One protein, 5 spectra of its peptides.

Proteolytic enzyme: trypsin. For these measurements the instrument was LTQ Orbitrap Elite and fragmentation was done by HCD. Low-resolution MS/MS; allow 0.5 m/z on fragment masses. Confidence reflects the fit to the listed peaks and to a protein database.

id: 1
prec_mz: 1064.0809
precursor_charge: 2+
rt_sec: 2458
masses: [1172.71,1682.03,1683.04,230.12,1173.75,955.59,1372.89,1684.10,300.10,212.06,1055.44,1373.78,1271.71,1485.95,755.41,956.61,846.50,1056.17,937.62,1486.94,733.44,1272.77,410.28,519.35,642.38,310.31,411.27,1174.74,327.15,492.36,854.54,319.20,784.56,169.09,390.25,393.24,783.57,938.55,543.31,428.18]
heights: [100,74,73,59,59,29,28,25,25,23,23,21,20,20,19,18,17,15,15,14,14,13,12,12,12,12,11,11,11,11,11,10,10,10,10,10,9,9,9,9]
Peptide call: DTTKPVLTVPNDITLEATAK
Posterior probability: 99%
Ions assigned: b3-H2O = 300.10, y3 = 319.20, y4 = 390.25, b4-H2O = 428.18, y5 = 519.35, b5 = 543.31, b6 = 642.38, y7 = 733.44, b7 = 755.41, y8 = 846.50, b9-H2O = 937.62, b9 = 955.59, b9 13C = 956.61, prec-H2O++ = 1055.44, y11 = 1172.71, y11 13C = 1173.75, y12 = 1271.71, y12 13C = 1272.77, y13 = 1372.89, y13 13C = 1373.78, y14 = 1485.95, y14 13C = 1486.94, y16 = 1682.03, y16 13C = 1683.04

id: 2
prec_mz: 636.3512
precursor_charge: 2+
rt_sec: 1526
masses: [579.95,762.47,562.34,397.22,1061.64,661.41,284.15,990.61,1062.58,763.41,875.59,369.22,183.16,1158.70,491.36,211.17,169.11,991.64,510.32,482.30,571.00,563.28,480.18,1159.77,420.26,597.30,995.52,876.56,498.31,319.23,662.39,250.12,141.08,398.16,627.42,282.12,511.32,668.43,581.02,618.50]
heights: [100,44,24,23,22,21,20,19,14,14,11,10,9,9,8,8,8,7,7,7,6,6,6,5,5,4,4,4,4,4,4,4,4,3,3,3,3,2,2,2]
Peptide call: IPADITVAATGSR
Posterior probability: 99%
Ions assigned: a2 = 183.16, b2 = 211.17, y3 = 319.23, a4 = 369.22, b4 = 397.22, b4 13C = 398.16, y4 = 420.26, a5 = 482.30, y5 = 491.36, b5 = 510.32, b5 13C = 511.32, y6 = 562.34, y6 13C = 563.28, y12-H2O++ = 571.00, y12++ = 579.95, prec-H2O++ = 627.42, y7 = 661.41, y7 13C = 662.39, y8 = 762.47, y8 13C = 763.41, y9 = 875.59, y9 13C = 876.56, y10 = 990.61, y10 13C = 991.64, y11 = 1061.64, y11 13C = 1062.58, y12 = 1158.70, y12 13C = 1159.77

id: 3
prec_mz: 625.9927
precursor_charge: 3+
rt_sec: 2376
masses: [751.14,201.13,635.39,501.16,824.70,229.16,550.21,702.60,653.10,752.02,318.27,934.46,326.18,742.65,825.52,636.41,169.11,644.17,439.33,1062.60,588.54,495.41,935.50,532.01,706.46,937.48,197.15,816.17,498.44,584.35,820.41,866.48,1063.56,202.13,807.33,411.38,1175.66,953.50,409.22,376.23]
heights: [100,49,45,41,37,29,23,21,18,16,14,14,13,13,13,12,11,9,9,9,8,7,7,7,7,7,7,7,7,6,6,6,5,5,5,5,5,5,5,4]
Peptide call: DIFPVEIKNNAPEAYR
Posterior probability: 99%
Ions assigned: a2 = 201.13, b2 = 229.16, y5++ = 318.27, b3 = 376.23, y3 = 409.22, y13+++ = 501.16, y9++ = 532.01, y14+++ = 550.21, y10++ = 588.54, y5 = 635.39, y5 13C = 636.41, y11-H2O++ = 644.17, y11++ = 653.10, y12++ = 702.60, y6 = 706.46, y13++ = 751.14, y7 = 820.41, y14++ = 824.70, y8 = 934.46, y8 13C = 935.50, y9 = 1062.60, y9 13C = 1063.56, y10 = 1175.66

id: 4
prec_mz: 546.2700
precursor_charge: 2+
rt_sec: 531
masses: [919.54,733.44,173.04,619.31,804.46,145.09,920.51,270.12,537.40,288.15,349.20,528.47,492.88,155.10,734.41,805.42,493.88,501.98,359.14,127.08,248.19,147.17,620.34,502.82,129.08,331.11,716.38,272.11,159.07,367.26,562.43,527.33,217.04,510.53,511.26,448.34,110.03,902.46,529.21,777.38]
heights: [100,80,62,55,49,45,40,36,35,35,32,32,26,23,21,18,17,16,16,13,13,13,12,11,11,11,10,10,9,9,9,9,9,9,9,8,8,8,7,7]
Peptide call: ATDANGNVTTK
Posterior probability: 99%
Ions assigned: y1-H2O = 129.08, a2 = 145.09, y1 = 147.17, b2-H2O = 155.10, b2 = 173.04, y2 = 248.19, b3-H2O = 270.12, b3 = 288.15, a4 = 331.11, y3 = 349.20, b4 = 359.14, y7++ = 367.26, y4 = 448.34, prec-H2O++ = 537.40, y5 = 562.43, y6 = 619.31, y6 13C = 620.34, y7-NH3 = 716.38, y7 = 733.44, y7 13C = 734.41, y8 = 804.46, y8 13C = 805.42, y9-NH3 = 902.46, y9 = 919.54, y9 13C = 920.51

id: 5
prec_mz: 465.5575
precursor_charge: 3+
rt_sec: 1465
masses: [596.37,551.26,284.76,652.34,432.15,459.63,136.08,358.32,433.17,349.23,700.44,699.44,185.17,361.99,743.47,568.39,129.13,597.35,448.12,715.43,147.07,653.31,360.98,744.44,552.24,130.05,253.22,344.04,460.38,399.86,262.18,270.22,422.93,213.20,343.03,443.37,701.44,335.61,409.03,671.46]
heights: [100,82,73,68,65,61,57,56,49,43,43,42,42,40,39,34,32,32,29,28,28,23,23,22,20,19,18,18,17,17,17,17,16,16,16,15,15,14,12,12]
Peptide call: IRYYFTSDSDK
Posterior probability: 99%
Ions assigned: y1-H2O = 129.13, Imm-Y = 136.08, y1 = 147.07, b2-NH3 = 253.22, y2 = 262.18, b2 = 270.22, y3 = 349.23, b6++ = 422.93, prec-H2O+++ = 459.63, y5 = 551.26, y5 13C = 552.24, b4 = 596.37, b4 13C = 597.35, y6 = 652.34, y6 13C = 653.31, b5 = 743.47, b5 13C = 744.44

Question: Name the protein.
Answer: Type 3a cellulose-binding domain protein (Ccel_1491, B8I218, Ruminiclostridium cellulolyticum).